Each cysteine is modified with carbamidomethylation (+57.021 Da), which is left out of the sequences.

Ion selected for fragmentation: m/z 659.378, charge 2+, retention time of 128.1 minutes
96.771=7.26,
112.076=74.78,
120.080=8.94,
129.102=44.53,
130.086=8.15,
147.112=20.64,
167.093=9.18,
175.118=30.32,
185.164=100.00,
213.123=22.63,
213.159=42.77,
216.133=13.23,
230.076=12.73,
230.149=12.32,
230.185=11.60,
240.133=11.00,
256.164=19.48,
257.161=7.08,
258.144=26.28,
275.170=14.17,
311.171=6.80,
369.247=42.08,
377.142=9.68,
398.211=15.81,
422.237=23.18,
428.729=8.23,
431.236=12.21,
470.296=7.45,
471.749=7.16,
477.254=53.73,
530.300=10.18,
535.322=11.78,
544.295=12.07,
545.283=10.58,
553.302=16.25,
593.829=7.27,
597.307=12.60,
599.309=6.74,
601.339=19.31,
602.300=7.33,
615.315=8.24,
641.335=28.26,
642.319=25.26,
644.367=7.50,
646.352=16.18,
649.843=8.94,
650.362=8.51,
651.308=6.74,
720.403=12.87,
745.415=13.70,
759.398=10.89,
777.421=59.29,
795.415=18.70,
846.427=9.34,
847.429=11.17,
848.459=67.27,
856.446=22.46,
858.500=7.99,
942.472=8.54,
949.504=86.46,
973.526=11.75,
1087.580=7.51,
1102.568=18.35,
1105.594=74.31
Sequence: IVKQ[Deamidated]AGGQLFQK, 90%
Calculated mass: 1316.7452 Da
Share of listed intensity explained: 42%
Observed mass: 1316.741 Da
Order not shown by the fragments: I1-V2, K3-Q4, G7-Q8
Peak annotations: 120.08 -> imm. F; 129.10 -> y1-H2O; 130.09 -> y1-NH3; 147.11 -> y1; 185.16 -> a2; 213.16 -> b2; 257.16 -> y2-H2O; 258.14 -> y2-NH3; 275.17 -> y2; 422.24 -> y3; 470.30 -> b4; 535.32 -> y4; 553.30 -> y10 2+; 646.35 -> y5-NH3; 720.40 -> y6; 777.42 -> y7; 848.46 -> y8; 1105.59 -> y10

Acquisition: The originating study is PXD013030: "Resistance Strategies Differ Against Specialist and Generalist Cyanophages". Sample details: organism: Synechococcus; treatment: cyanophage infection. The proteins were cleaved with trypsin. Tandem mass spectra were obtained on Q Exactive by means of HCD fragmentation.